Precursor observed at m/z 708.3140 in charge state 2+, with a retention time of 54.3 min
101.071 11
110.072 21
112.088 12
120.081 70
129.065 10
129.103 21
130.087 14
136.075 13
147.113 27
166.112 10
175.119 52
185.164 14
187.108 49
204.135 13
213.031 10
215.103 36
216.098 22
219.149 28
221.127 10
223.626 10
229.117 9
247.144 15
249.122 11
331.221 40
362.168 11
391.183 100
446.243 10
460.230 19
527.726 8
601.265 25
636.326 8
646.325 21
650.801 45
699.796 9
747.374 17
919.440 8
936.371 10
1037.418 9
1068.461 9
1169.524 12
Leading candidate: DVFTGDGYDDRR
P(correct): 0.99
Competing matches: none
Mods: none; Error: +1.5 ppm; Cleavages seen: 7 of 11; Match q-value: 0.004; Source protein: Protein pat-12 (pat-12, Q95QA6); Residues: 501-512
Peaks accounted for: y6^2 = 391.183; imm(F) = 120.081; y1 = 175.119; a2 = 187.108; y11^2 = 650.801; y2 = 331.221; b2 = 215.103; internal-VF-CO = 219.149; y10^2 = 601.265; internal-VF = 247.144; imm(Y) = 136.075; imm(R-NH3) = 112.088; internal-FT = 249.122; b3 = 362.168; y8-NH3 = 936.371; internal-FT-CO = 221.127; y3 = 446.243; y9-NH3 = 1037.418; p-NH3^2 = 699.796; y9^2 = 527.726

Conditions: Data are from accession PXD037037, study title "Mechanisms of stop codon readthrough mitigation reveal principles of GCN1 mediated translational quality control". Organisms in this study: Caenorhabditis elegans and Homo sapiens. Proteins were subjected to digestion with trypsin. For these measurements the instrument was Q Exactive HF and fragmentation was done by HCD.